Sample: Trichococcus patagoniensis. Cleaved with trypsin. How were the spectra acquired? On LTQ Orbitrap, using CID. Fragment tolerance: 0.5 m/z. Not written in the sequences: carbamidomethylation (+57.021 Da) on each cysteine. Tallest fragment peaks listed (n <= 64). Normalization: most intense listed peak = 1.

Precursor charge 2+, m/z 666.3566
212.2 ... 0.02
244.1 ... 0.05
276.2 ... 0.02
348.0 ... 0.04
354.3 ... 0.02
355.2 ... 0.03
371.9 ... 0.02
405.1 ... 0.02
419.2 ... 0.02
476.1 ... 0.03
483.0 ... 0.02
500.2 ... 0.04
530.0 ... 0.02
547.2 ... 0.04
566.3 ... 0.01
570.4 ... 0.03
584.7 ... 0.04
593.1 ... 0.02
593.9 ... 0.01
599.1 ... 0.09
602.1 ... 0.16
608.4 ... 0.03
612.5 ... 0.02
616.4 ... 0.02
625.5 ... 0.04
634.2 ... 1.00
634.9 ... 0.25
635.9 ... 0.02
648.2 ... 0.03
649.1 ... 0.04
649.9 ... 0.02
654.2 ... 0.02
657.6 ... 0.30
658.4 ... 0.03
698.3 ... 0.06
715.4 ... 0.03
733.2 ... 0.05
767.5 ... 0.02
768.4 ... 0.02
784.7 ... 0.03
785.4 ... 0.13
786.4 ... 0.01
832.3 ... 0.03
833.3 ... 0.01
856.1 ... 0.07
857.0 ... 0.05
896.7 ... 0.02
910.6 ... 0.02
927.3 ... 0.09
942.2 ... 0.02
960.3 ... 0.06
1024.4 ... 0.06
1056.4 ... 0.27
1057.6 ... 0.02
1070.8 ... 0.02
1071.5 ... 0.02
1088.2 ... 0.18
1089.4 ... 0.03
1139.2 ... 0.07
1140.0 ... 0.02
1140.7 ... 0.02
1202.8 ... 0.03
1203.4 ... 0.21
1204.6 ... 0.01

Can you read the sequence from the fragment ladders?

Precursor m/z = 666.3566, charge = 2+, neutral mass = 1330.699 Da.

Take water plus a proton (19.018) as the start and read the y series from the C-terminus:
y2 244.1: +225.1 = a mass that would fit K/Q + P
y4 500.2: +256.1 = maybe K/Q + K/Q
y5 599.1: +98.9 = V
y6 698.3: +99.2 = V
y7 785.4: +87.1 = S
y9 927.3: +141.9 = maybe A + A
y10 1056.4: +129.1 = E
y11 1203.4: +147.0 = maybe F, or M(+15.99)
Remainder from the last y ion to MH+: 128.3 = K/Q

b ions read from the N-terminal end; the starting point is a proton (1.007):
b? 476.1: +475.1 = an unassigned stretch
b? 547.2: +71.1 = A
b? 634.2: +87.0 = S
b? 733.2: +99.0 = V
b? 832.3: +99.1 = V
b? 960.3: +128.0 = K/Q
b? 1088.2: +127.9 = K/Q
Subtracting water and the last b ion from MH+: 225.5 = a mass that would fit K/Q + P

Joining the ladders at b 476.1 and y 927.3: 70.7 = A

Reading, N- to C-terminus: (K/Q)[147.0 Da]EAASVV(K/Q)(K/Q)[225.1 Da] (unresolved stretches are given as masses).

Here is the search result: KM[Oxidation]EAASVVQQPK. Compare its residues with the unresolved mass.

M[Oxidation] weighs 147.035, for the gap of 147.0.
PK weighs 225.148, for the gap of 225.1.
The whole peptide comes to 1330.691 Da, against 1330.699 measured.

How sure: 99%
Fragment ions: b6+ at 634.2 | y10+ at 1056.4 | y11+ at 1203.4 | b10+ at 1088.2 | y11++ at 602.1 | y7+ at 785.4 | y9+ at 927.3 | y5+ at 599.1 | y6+ at 698.3 | b9+ at 960.3 | y2+ at 244.1 | b7+ at 733.2 | b5+ at 547.2 | y4+ at 500.2 | b8+ at 832.3 | b4+ at 476.1 | b10-NH3+ at 1071.5 | y7-NH3+ at 768.4 | y7+ isotope at 786.4 | b8+ isotope at 833.3